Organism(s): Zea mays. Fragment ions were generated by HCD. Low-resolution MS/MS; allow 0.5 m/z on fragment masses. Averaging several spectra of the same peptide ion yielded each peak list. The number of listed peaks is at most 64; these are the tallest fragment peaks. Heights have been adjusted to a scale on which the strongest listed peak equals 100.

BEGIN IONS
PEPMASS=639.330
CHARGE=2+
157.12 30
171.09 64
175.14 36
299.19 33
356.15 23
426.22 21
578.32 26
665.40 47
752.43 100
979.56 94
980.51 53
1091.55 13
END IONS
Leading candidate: AVQGGISSTAAMGK
Match probability: 0.90
Modified residues: none
Formula: C52H92N16O19S
Share of listed intensity explained: 81%
Backbone bonds with an ion: 6 of 13
Order not fixed by the main ion series: A1-V2, G5-I6, T9-K14
Ions assigned:
- 171.09: b2
- 299.19: b3
- 356.15: b4
- 578.32: y6
- 665.40: y7
- 752.43: y8
- 979.56: y11
- 980.51: y11 isotope